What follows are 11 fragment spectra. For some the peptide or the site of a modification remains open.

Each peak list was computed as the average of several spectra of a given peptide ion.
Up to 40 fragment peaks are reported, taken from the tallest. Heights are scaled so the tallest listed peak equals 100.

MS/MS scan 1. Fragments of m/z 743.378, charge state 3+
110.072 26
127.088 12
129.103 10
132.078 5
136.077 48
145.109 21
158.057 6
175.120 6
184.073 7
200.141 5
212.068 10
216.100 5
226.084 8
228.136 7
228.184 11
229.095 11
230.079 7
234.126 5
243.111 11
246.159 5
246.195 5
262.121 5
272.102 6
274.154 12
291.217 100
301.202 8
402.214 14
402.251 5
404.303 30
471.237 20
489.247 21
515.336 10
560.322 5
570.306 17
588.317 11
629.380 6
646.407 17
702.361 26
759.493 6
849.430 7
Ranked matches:
  [iTRAQ4plex]-EQSVNFNNNDYINQIK[iTRAQ4plex], very high, 99%
Bond coverage: 10 of 15
Order taken from the database: N7-Y11, N13-Q14
Annotated peaks: 136.077 is immonium Y, 145.109 is intact tag, 200.141 is internal-IN-CO, 216.100 is internal-QS, 228.136 is internal-IN, 229.095 is internal-NN, 230.079 is internal-ND, 234.126 is internal-NF-CO, 243.111 is internal-NQ, 246.159 is a1, 262.121 is internal-NF, 274.154 is b1, 291.217 is y1, 402.214 is b2, 404.303 is y2, 471.237 is b3-H2O, 489.247 is b3, 515.336 is y3-NH3, 560.322 is a4, 570.306 is b4-H2O, 588.317 is b4, 629.380 is y4-NH3, 646.407 is y4, 702.361 is b5, 759.493 is y5, 849.430 is b6

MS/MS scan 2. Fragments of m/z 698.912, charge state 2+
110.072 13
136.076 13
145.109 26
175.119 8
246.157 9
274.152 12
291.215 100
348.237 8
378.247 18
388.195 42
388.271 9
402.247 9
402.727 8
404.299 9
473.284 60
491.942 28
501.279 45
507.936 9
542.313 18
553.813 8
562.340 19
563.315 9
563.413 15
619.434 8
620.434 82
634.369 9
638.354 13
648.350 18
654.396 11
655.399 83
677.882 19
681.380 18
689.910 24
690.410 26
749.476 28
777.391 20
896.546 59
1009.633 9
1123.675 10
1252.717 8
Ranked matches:
  [iTRAQ4plex]-ENIFEGK[iTRAQ4plex]K[iTRAQ4plex], very high, 99%
Bond coverage: 7 of 7
Order taken from the database: none
Annotated peaks: 145.109 is intact tag, 246.157 is a1, 274.152 is b1, 291.215 is y1, 388.195 is b2, 473.284 is a3, 501.279 is b3, 553.813 is b7 2+, 562.340 is y7 2+, 563.413 is y2, 620.434 is y3, 648.350 is b4, 689.910 is parent-H2O 2+, 690.410 is parent-H2O 2+ isotope, 749.476 is y4, 777.391 is b5, 896.546 is y5, 1009.633 is y6, 1123.675 is y7

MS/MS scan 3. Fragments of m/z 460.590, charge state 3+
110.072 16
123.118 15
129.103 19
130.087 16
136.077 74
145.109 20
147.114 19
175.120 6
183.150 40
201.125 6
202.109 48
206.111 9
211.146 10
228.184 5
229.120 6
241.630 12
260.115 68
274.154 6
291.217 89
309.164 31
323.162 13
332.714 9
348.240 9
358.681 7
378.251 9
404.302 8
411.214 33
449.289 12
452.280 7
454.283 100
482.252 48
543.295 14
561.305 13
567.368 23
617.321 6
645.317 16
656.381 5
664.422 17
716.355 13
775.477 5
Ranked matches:
  [iTRAQ4plex]-EHAYAPIYK[iTRAQ4plex], very high, 99%
Bond coverage: 8 of 8
Order taken from the database: none
Annotated peaks: 110.072 is immonium H, 136.077 is immonium Y, 145.109 is intact tag, 183.150 is internal-PI-CO, 206.111 is b2 2+, 211.146 is internal-PI, 241.630 is b3 2+, 274.154 is b1, 291.217 is y1, 323.162 is b4 2+, 332.714 is y4 2+, 358.681 is b5 2+, 411.214 is b2, 454.283 is y2, 482.252 is b3, 567.368 is y3, 617.321 is a4, 645.317 is b4, 664.422 is y4, 716.355 is b5

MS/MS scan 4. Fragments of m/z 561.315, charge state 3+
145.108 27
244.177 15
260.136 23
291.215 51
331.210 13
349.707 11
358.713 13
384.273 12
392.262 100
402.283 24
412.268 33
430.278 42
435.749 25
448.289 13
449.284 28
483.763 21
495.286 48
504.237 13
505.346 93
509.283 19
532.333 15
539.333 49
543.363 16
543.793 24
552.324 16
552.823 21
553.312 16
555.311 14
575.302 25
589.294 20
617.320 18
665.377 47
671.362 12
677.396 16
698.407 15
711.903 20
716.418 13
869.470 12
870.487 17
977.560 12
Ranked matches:
  [iTRAQ4plex]-DK[iTRAQ4plex]PSPGFC[Carbamidomethyl]LTK[iTRAQ4plex], very high, 99%
Bond coverage: 9 of 10
Order taken from the database: P3-S4
Annotated peaks: 145.108 is intact tag, 260.136 is b1, 291.215 is y1, 349.707 is b4-H2O 2+, 358.713 is b4 2+, 392.262 is y2, 435.749 is b6 2+, 483.763 is y7 2+, 505.346 is y3, 509.283 is b7 2+, 532.333 is b2, 555.311 is parent-H2O 3+, 589.294 is b8 2+, 665.377 is y4, 698.407 is b4-H2O, 711.903 is y10 2+, 716.418 is b4, 869.470 is y6, 870.487 is b6

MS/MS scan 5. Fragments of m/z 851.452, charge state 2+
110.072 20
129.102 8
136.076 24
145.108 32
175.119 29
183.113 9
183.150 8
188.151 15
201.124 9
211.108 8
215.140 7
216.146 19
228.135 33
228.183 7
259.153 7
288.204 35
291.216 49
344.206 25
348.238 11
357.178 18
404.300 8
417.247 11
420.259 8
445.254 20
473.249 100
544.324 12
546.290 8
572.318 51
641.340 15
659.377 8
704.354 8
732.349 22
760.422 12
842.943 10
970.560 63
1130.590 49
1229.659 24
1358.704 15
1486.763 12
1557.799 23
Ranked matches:
  [iTRAQ4plex]-AQEVC[Carbamidomethyl]PLTIEEIR, very high, 99%
Bond coverage: 11 of 12
Order taken from the database: P6-L7
Annotated peaks: 145.108 is intact tag, 175.119 is y1, 188.151 is a1, 215.140 is internal-LT, 216.146 is b1, 288.204 is y2, 344.206 is b2, 357.178 is internal-QEV, 417.247 is y3, 445.254 is a3, 473.249 is b3, 544.324 is a4, 546.290 is y4, 572.318 is b4, 659.377 is y5, 704.354 is a5, 732.349 is b5, 760.422 is y6, 842.943 is parent-NH3 2+, 970.560 is y8, 1130.590 is y9, 1229.659 is y10, 1358.704 is y11, 1486.763 is y12

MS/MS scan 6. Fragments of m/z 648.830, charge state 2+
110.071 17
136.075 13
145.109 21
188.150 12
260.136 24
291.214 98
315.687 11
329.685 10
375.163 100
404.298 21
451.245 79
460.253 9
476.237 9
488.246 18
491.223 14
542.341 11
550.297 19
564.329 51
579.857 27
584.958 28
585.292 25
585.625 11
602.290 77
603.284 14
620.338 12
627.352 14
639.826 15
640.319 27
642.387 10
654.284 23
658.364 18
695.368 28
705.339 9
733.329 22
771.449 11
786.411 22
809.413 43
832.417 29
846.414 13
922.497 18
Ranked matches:
  [iTRAQ4plex]-DDINMLC[Carbamidomethyl]K[iTRAQ4plex], very high, 99%
Bond coverage: 7 of 7
Order taken from the database: none
Annotated peaks: 145.109 is intact tag, 260.136 is b1, 291.214 is y1, 375.163 is b2, 451.245 is y2, 460.253 is a3, 488.246 is b3, 564.329 is y3, 602.290 is b4, 603.284 is b4 isotope, 639.826 is parent-H2O 2+, 640.319 is parent-NH3 2+, 695.368 is y4, 705.339 is a5, 733.329 is b5, 809.413 is y5, 846.414 is b6, 922.497 is y6

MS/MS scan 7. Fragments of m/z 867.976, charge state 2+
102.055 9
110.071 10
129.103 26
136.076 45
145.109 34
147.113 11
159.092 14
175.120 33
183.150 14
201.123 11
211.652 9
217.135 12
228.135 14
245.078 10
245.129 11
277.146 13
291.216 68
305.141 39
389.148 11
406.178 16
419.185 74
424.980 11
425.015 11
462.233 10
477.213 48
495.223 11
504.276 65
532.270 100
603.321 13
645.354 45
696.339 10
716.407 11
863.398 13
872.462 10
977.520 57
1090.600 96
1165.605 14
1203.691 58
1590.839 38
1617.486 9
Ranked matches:
  [iTRAQ4plex]-C[Carbamidomethyl]NIILNFLSNNLR, very high, 99%
Bond coverage: 8 of 12
Order taken from the database: N6-F7, S9-L12
Annotated peaks: 145.109 is intact tag, 175.120 is y1, 201.123 is internal-LS, 228.135 is internal-NI, 277.146 is a1, 305.141 is b1, 419.185 is b2, 462.233 is internal-NFLS, 504.276 is a3, 532.270 is b3, 603.321 is y5, 645.354 is b4, 716.407 is y6, 977.520 is y8, 1090.600 is y9, 1203.691 is y10

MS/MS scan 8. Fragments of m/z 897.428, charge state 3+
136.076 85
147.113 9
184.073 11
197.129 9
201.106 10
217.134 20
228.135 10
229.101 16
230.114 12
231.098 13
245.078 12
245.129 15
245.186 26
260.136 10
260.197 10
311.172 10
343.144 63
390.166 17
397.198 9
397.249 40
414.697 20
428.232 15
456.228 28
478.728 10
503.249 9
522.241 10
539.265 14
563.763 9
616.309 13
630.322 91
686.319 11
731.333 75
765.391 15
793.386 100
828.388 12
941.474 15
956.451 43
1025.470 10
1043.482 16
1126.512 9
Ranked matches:
  [iTRAQ4plex]-DIEQYYSTQIDEMPMNITELL, high, 90%
Bond coverage: 6 of 20
Order taken from the database: I2-Q4, T8-E19
Annotated peaks: 136.076 is immonium Y, 201.106 is internal-MP-CO, 228.135 is internal-NI, 229.101 is internal-MP, 230.114 is internal-TQ, 231.098 is internal-TE, 245.078 is internal-DE, 245.186 is y2, 260.136 is b1, 343.144 is internal-PMN, 456.228 is internal-PMNI, 630.322 is b4, 686.319 is internal-PMNITE, 765.391 is a5, 793.386 is b5, 956.451 is b6, 1025.470 is b7-H2O, 1043.482 is b7, 1126.512 is b8-H2O

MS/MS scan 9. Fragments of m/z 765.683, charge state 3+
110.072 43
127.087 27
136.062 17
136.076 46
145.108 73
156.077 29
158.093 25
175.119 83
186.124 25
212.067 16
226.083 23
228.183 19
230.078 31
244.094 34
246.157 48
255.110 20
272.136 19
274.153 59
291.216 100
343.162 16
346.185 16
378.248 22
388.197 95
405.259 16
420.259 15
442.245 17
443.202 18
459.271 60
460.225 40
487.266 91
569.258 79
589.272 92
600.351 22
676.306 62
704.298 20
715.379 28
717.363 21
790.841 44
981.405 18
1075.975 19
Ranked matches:
  [iTRAQ4plex]-ENVLDNDVDRNYDENGNR, very high, 99%
Bond coverage: 13 of 17
Order taken from the database: N6-D7, V8-D9, N11-Y12, G16-N17
Annotated peaks: 136.076 is immonium Y, 145.108 is intact tag, 158.093 is y1-NH3, 175.119 is y1, 226.083 is internal-EN-H2O, 230.078 is internal-DN, 244.094 is internal-EN, 246.157 is a1, 272.136 is y2-NH3, 274.153 is b1, 343.162 is internal-LDN, 346.185 is y3, 388.197 is b2, 443.202 is y4-NH3, 459.271 is a3, 460.225 is y4, 487.266 is b3, 569.258 is y9 2+, 589.272 is y5, 600.351 is b4, 676.306 is y11 2+, 704.298 is y6, 715.379 is b5, 790.841 is y13 2+, 981.405 is y8

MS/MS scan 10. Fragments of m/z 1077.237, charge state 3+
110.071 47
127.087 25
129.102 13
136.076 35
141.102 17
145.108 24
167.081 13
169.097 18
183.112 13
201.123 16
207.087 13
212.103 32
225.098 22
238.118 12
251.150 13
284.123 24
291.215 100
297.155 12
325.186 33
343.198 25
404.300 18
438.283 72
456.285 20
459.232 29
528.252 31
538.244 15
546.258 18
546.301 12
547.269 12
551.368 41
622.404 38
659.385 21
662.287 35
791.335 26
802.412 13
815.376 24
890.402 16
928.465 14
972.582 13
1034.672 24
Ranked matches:
  [iTRAQ4plex]-DAQSWTISVTTPADAVIGHYSLLLQVSGR, low, 60%
  something unlisted, low, 40%
Annotated peaks: 110.071 is immonium H, 136.076 is immonium Y, 145.108 is intact tag, 284.123 is internal-PAD, 459.232 is b3, 528.252 is b4-H2O, 546.258 is b4, 546.301 is y5, 547.269 is b4 isotope, 659.385 is y6, 815.376 is b6-H2O, 928.465 is b7-H2O, 972.582 is y9

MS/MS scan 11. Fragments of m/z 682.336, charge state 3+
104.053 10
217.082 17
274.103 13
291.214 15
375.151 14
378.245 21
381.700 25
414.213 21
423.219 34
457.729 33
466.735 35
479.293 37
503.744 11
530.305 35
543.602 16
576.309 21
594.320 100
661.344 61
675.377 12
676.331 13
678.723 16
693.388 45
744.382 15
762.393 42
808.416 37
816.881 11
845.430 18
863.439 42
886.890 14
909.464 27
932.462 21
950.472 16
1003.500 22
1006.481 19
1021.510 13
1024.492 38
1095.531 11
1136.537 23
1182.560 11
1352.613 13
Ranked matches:
  [iTRAQ4plex]-GLSQMTTSADTDVDTSK[iTRAQ4plex], very high, 99%
Bond coverage: 13 of 16
Order taken from the database: G1-Q4
Annotated peaks: 104.053 is immonium M, 217.082 is internal-DT, 274.103 is internal-SAD, 291.214 is y1, 375.151 is internal-TSAD, 378.245 is y2, 479.293 is y3, 503.744 is y8-H2O 2+, 530.305 is b4, 576.309 is y4-H2O, 594.320 is y4, 661.344 is b5, 675.377 is y5-H2O, 676.331 is parent-H2O 3+, 693.388 is y5, 744.382 is b6-H2O, 762.393 is b6, 808.416 is y6, 845.430 is b7-H2O, 863.439 is b7, 909.464 is y7, 932.462 is b8-H2O, 950.472 is b8, 1003.500 is b9-H2O, 1006.481 is y8-H2O, 1021.510 is b9, 1024.492 is y8, 1095.531 is y9, 1136.537 is b10, 1182.560 is y10, 1352.613 is b12

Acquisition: Source organism: Plasmodium falciparum. The data were collected using HCD fragmentation.